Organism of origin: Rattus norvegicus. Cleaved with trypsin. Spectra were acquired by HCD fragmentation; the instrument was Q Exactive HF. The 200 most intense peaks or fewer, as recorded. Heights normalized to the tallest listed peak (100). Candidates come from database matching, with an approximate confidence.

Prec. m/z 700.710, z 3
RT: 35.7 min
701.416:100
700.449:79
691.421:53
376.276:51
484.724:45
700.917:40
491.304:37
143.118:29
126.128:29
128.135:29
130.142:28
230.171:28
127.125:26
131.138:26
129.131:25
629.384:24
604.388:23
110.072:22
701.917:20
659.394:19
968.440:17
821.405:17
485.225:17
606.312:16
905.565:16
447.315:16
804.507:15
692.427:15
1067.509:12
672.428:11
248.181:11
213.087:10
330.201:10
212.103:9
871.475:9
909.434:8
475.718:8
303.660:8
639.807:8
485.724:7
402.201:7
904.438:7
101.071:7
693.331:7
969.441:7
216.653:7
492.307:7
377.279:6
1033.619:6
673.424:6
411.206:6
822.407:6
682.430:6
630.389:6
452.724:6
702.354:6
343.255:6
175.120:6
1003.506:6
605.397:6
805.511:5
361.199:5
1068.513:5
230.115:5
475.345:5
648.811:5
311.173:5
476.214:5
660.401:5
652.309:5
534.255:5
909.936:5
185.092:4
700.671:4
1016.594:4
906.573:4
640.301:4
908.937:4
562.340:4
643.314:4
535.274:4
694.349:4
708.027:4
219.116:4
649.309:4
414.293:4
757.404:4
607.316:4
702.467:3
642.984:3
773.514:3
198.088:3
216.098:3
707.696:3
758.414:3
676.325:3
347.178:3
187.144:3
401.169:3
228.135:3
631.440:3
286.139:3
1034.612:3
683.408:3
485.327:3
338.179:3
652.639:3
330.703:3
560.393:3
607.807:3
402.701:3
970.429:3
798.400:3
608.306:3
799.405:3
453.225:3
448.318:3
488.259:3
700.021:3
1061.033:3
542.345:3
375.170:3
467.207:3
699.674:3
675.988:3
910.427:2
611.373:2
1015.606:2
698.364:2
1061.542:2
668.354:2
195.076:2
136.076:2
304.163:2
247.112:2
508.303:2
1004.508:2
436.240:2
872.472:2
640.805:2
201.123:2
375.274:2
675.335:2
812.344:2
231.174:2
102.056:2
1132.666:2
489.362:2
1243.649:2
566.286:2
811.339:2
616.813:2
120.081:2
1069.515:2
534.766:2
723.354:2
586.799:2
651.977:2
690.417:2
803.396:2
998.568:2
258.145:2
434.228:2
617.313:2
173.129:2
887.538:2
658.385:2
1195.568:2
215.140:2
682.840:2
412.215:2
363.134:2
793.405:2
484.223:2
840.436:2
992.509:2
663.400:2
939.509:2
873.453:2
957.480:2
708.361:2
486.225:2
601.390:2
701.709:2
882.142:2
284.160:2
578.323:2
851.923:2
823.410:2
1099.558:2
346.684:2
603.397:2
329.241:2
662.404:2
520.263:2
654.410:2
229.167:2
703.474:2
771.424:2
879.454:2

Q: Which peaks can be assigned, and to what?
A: {"376.276": "y_1 +K(+229.16)", "491.304": "y_2 +D", "604.388": "y_3 +L", "691.421": "y_4 +S", "804.507": "y_5 +L", "1033.619": "y_7 +QT", "434.228": "b_2 +(+229.16)-GM(+15.99)", "535.274": "b_3 +T", "606.312": "b_4 +A", "821.405": "b_6 +SQ", "968.440": "b_7 +M(+15.99)", "1067.509": "b_8 +V", "1195.568": "b_9 +Q", "887.538": "y_6-H2O", "1015.606": "y_7-H2O", "1016.594": "y_7-NH3", "508.303": "y_7-H2O(2+)", "675.335": "b_5-H2O", "757.404": "b_6-CH4SO", "803.396": "b_6-H2O", "904.438": "b_7-CH4SO", "1003.506": "b_8-CH4SO", "793.405": "a_6", "363.134": "int. SQM(+15.99)", "375.170": "int. QM(+15.99)V", "101.071": "imm. Q", "230.171": "cleaved tag", "126.128": "reporter", "127.125": "reporter", "128.135": "reporter", "129.131": "reporter", "130.142": "reporter", "131.138": "reporter", "231.174": "cleaved tag 13C", "377.279": "y_1 13C", "492.307": "y_2 13C", "605.397": "y_3 13C", "607.316": "b_4 13C", "692.427": "y_4 13C", "758.414": "b_6-CH4SO 13C", "805.511": "y_5 13C", "822.407": "b_6 13C", "823.410": "b_6 13C2", "969.441": "b_7 13C", "1004.508": "b_8-CH4SO 13C", "1068.513": "b_8 13C", "1069.515": "b_8 13C2"}

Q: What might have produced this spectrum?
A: (+229.16)-GM(+15.99)TASQM(+15.99)VQTLSLDK(+229.16), probability 99%

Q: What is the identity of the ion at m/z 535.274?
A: The peak at m/z 535.274 comes from b_3, that is, the first 3 residues (GMT), charge 1+.

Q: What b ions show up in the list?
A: b2, b3, b4, b6, b7, b8 and b9.